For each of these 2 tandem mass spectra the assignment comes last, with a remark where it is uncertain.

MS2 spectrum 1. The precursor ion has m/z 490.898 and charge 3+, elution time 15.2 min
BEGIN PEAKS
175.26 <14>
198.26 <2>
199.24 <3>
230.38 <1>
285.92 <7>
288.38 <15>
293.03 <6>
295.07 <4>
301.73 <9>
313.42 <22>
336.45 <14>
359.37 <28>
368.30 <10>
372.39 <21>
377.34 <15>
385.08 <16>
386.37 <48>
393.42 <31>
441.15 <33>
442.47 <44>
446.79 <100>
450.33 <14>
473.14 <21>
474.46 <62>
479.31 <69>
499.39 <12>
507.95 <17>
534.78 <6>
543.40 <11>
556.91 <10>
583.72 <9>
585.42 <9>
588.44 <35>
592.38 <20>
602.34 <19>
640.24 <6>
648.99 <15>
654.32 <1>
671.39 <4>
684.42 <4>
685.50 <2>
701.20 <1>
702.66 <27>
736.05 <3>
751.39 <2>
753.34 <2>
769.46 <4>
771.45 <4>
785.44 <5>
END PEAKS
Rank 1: [TMT6plex]-AASENS[Phospho]QDALR (95%)
Source protein: DNA-binding protein Ikaros (IKZF1, Q13422)
Location: 440-450
Interpreted peaks: {"y1": 175.26, "y2": 288.38, "y5-H2O++": 293.03, "y5++": 301.73, "y6-H3PO4++": 336.45, "y3": 359.37, "b2": 372.39, "b6-H3PO4++": 386.37, "y7-H3PO4++": 393.42, "y7++": 442.47, "b7-H3PO4++": 450.33, "y4": 474.46, "b7++": 499.39, "b8-H3PO4++": 507.95, "b9-H3PO4++": 543.40, "b8++": 556.91, "y5-NH3": 585.42, "b4": 588.44, "b9++": 592.38, "y5": 602.34, "b10++": 648.99, "y6-H3PO4": 671.39, "b5-H2O": 684.42, "y6": 769.46, "b6-H3PO4": 771.45, "y7-H3PO4": 785.44}

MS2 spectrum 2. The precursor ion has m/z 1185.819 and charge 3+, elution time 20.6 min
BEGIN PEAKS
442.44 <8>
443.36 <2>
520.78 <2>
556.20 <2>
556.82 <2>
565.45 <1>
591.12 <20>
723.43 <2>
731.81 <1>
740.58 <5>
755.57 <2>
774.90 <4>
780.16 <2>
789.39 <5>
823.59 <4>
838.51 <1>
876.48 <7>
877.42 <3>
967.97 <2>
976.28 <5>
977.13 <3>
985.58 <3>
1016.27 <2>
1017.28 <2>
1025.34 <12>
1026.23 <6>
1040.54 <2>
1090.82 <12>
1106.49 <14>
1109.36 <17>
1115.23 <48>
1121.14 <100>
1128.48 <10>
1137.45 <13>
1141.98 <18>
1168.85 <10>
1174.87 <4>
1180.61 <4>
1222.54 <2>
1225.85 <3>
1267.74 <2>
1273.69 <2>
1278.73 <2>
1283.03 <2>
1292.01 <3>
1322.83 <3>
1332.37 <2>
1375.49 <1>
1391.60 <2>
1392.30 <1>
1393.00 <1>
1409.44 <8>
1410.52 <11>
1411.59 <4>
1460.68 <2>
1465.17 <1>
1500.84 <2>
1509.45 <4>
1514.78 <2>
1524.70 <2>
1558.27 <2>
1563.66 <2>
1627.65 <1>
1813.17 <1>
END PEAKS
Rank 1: [TMT6plex]-LVPSEREAS[Phospho]PSNS[Phospho]C[Carbamidomethyl]QDSTDTESNNEEQR (70%); alternatively [TMT6plex]-LVPSEREAS[Phospho]PS[Phospho]NSC[Carbamidomethyl]QDSTDTESNNEEQR (20%)
Too few site-determining ions to place the modification firmly.
Source protein: DNA-binding protein Ikaros (IKZF1, Q13422)
Location: 381-408
Interpreted peaks, assuming the first: {"b2": 442.44, "b2 isotope": 443.36, "b7++": 520.78, "b9-H3PO4++": 591.12, "b5": 755.57, "y6": 789.39, "b13-H3PO4++": 823.59, "y7": 876.48, "y7 isotope": 877.42, "b16-H3PO4++": 1025.34, "b7": 1040.54, "y18++ or y19-H3PO4++": 1090.82, "y9": 1106.49, "b17-NH3++": 1109.36, "b9-H3PO4": 1180.61, "b19++": 1225.85, "b21-H3PO4++": 1292.01, "y12": 1409.44, "y25++": 1509.45}

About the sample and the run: This sample is of Homo sapiens origin. Sample conditions: strain: ALL-5 primary acute lymphoblastic leukemia cells; material: cells (G1 phase, elutriated); health: acute lymphoblastic leukemia; medium: Iscove's Modified Dulbecco's Medium with supplements; extract: phosphopeptide enriched (TiO2 and Fe-NTA). The proteins had been digested by trypsin. The experiment used Orbitrap Fusion Lumos as its mass spectrometer. Fragment tolerance: 0.5 m/z.